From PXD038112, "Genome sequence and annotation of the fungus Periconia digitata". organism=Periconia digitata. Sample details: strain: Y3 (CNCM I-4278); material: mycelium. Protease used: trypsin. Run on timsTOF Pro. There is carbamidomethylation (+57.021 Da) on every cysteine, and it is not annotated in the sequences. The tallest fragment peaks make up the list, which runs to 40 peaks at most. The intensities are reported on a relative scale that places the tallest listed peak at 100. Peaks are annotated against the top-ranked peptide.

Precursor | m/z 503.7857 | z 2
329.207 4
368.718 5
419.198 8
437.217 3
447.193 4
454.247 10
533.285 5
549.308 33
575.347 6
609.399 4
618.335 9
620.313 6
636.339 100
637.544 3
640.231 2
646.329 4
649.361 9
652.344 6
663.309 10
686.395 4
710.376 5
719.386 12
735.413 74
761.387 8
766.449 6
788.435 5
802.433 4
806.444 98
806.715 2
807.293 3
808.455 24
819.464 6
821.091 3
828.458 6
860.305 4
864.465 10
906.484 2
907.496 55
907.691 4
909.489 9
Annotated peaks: y4 = 549.308 | y5 = 636.339 | y6 = 735.413 | y7 = 806.444 | y8 = 907.496 | y8^2+ = 454.247 | y3-17 = 419.198 | y5-18 = 618.335 | y7-18 = 788.435
Assignment: VTAVSLNFR
Confidence in the match: secure, 99%
Other candidates: none
Chemical formula: C45H75N13O13
Calculated monoisotopic mass: 1005.5607 Da
Mass error: -3.9 ppm
Matched intensity: 68%
Backbone bonds with an ion: 5 of 8
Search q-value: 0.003
Protein: Enoyl reductase (ER) domain-containing protein (PDIGIT_LOCUS12543, A0A9W4UNU6)
Species: Periconia digitata
Measured neutral mass: 1005.557 Da
Order taken from the database: L6-R9